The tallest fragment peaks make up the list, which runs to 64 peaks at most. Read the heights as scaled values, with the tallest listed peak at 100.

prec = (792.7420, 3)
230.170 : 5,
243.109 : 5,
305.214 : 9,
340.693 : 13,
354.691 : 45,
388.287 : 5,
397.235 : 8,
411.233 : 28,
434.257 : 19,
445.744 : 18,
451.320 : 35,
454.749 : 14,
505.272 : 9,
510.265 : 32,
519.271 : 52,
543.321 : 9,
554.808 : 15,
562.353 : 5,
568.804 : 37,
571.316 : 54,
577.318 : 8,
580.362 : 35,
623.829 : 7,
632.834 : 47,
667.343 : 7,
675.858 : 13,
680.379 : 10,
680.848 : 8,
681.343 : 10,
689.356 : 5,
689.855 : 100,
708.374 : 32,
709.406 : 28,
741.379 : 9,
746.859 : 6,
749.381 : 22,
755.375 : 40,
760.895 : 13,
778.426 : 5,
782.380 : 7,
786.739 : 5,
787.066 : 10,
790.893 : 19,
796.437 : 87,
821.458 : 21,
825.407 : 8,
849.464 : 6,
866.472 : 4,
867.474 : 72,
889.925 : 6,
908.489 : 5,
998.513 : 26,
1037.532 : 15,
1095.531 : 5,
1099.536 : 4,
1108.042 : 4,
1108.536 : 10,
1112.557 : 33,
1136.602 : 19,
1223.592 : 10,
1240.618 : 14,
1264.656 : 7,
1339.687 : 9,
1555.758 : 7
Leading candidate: (tmtpro)-EHHLSEVQNMASEEK(tmtpro) (almost certain, 99%)
Modifications: a TMTpro tag on the N-terminus and a TMTpro tag on K15
Molecular formula: C88[13C]14H164N24[15N]4O34S
Calculated mass: 2375.2037 Da
Cleavages seen: 14 of 14
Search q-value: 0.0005
Observed mass: 2375.204 Da
Order taken from the database: none
Annotation: 243.11 (internal-QN), 305.21 (whole tag), 354.69 (b3(2+)), 411.23 (b4(2+)), 434.26 (b1), 445.74 (b5-H2O(2+)), 451.32 (y1), 454.75 (b5(2+)), 510.27 (b6-H2O(2+)), 519.27 (b6(2+)), 543.32 (a2), 562.35 (y2-H2O), 568.80 (b7(2+)), 571.32 (b2), 580.36 (y2), 623.83 (b8-H2O(2+)), 632.83 (b8(2+)), 680.38 (a3), 680.85 (b9-H2O(2+)), 681.34 (b9-NH3(2+)), 689.86 (b9(2+)), 708.37 (b3), 709.41 (y3), 746.86 (b10-NH3(2+)), 755.38 (b10(2+)), 778.43 (y4-H2O), 782.38 (b11-NH3(2+)), 786.74 (parent-H2O(3+)), 787.07 (parent-NH3(3+)), 790.89 (b11(2+)), 796.44 (y4), 821.46 (b4), 825.41 (b12-H2O(2+)), 849.46 (y5-H2O), 867.47 (y5), 889.93 (b13-H2O(2+)), 908.49 (b5), 998.51 (y6), 1037.53 (b6), 1095.53 (y7-NH3), 1112.56 (y7), 1136.60 (b7), 1223.59 (y8-NH3), 1240.62 (y8), 1264.66 (b8), 1339.69 (y9), 1555.76 (y11)

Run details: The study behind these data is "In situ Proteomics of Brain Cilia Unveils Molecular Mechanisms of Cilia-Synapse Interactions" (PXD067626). The analysed material came from Mus musculus. Experimental condition: extract: streptavidin-enriched biotinylated proteins; fraction: fraction 4. Protein cleavage by trypsin. How were the ions fragmented? By HCD.